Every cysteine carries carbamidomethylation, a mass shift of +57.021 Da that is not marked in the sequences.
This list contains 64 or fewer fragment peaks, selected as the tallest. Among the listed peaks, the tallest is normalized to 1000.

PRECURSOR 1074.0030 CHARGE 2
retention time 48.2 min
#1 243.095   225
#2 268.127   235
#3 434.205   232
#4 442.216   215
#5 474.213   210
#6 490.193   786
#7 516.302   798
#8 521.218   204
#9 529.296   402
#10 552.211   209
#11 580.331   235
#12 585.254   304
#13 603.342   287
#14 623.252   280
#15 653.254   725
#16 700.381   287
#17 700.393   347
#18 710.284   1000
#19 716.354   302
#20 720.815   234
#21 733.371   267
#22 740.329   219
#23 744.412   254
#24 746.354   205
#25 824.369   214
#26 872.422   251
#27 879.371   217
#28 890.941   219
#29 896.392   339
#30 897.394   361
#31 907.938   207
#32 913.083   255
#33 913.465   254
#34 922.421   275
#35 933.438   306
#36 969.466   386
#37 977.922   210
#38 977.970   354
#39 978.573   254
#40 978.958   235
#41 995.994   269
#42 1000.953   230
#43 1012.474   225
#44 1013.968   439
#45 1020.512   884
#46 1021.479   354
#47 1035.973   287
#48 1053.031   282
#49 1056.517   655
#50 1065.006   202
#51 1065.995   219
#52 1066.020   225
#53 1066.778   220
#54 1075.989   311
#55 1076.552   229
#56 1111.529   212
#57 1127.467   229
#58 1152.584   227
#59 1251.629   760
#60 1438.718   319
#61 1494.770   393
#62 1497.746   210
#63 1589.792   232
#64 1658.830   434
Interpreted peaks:
  516.30 y5
  603.34 y6
  700.39 y7
  1251.63 y12
  1494.77 y15
  490.19 b5
  653.25 b6
  710.28 b7
  896.39 b9
  977.97 b19^2
  1021.48 b20^2
  623.25 b12-H2O^2
  1012.47 b20-H2O^2
  1065.01 precursor-H2O^2
  897.39 b9 13C
Proposed sequence: SAAEMYGSVTEHPSPSPLLSS [probable, 90%]
Modified residues: none | Error: +1.2 ppm | Cleavages seen: 9 of 20 | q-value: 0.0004 | Protein's organism: Homo sapiens | Observed mass: 2145.991 Da | Residues whose order the peaks leave open: S1-M5, S8-V9, T10-S14, P17-L19

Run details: Organism(s): Homo sapiens. Sample details: strain: FreeStyle 293-F; material: cells; treatment: glucagon (1-29); dose: 1 µM; time: 10 min. The protease used was trypsin.